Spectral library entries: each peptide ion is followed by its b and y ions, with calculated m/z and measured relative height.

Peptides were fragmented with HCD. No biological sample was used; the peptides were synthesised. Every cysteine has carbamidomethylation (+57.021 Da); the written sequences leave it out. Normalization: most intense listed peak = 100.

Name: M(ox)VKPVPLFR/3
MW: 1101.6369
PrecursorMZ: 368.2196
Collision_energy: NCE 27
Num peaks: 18
161.597 1 y2(2+)
175.119 14 y1
236.633 2 b4(2+)
247.111 5 b2
266.666 60 y4(2+)
286.167 1 b5(2+)
322.187 37 y2
334.694 2 b6(2+)
364.726 1 y6(2+)
375.206 6 b3
391.236 1 b7(2+)
428.774 1 y7(2+)
435.271 53 y3
472.259 8 b4
532.324 100 y4
571.327 22 b5
631.393 1 y5
728.445 2 y6

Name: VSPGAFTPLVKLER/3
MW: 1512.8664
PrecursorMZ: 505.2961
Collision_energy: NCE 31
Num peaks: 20
175.119 14 y1
187.108 27 b2
273.174 7 y4(2+)
304.162 4 y2
322.708 8 y5(2+)
417.246 22 y3
427.777 46 y7(2+)
478.300 18 y8(2+)
545.341 36 y4
551.835 20 y9(2+)
587.353 30 y10(2+)
615.864 100 y11(2+)
664.390 55 y12(2+)
707.906 7 y13(2+)
757.493 6 y6
854.546 69 y7
955.594 18 y8
1102.662 6 y9
1173.699 1 y10
1230.720 2 y11

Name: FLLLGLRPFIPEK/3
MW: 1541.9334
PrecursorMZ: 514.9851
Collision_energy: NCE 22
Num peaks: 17
147.113 1 y1
261.160 26 b2
365.710 1 y6(2+)
373.208 3 y3
374.244 7 b3
407.271 2 b7(2+)
443.761 1 y7(2+)
500.303 2 y8(2+)
528.814 20 y9(2+)
544.349 1 b5
585.356 29 y10(2+)
641.898 100 y11(2+)
698.440 12 y12(2+)
730.413 1 y6
910.587 2 b8
1056.620 1 y9
1057.656 1 b9

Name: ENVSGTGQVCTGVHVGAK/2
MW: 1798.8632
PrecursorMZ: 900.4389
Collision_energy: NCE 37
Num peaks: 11
147.113 33 y1
244.093 100 b2
275.171 58 y3
374.240 43 y4
511.299 51 y5
610.367 22 y6
667.389 27 y7
768.436 39 y8
928.467 67 y9
1027.535 32 y10
1212.615 35 y12

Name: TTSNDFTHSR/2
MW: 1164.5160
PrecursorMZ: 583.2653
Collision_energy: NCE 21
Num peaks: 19
175.119 1 y1
203.103 35 b2
262.151 15 y2
381.680 2 y6(2+)
399.210 12 y3
404.178 3 b4
438.702 5 y7(2+)
482.218 100 y8(2+)
500.258 15 y4
519.205 10 b5
532.741 26 y9(2+)
647.326 22 y5
666.273 2 b6
762.353 11 y6
767.321 3 b7
876.396 16 y7
904.380 7 b8
963.428 59 y8
991.412 4 b9

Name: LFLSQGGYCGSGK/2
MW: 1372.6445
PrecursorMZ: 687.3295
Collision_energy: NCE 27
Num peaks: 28
147.113 1 y1
204.134 5 y2
261.160 100 b2
291.166 3 y3
336.145 1 y6(2+)
348.188 12 y4
364.655 1 y7(2+)
374.244 17 b3
457.195 7 y9(2+)
461.276 7 b4
500.711 6 y10(2+)
508.218 11 y5
557.253 16 y11(2+)
589.334 3 b5
630.788 6 y12(2+)
646.356 1 b6
671.282 5 y6
703.377 1 b7
728.303 12 y7
785.325 54 y8
866.441 1 b8
913.383 18 y9
1000.415 62 y10
1026.471 1 b9
1083.493 1 b10
1113.499 35 y11
1170.525 1 b11
1260.568 3 y12

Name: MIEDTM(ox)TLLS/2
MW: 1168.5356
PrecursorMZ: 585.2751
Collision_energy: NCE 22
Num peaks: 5
106.050 9 y1
219.134 62 y2
245.132 28 b2
838.332 54 b7
951.416 100 b8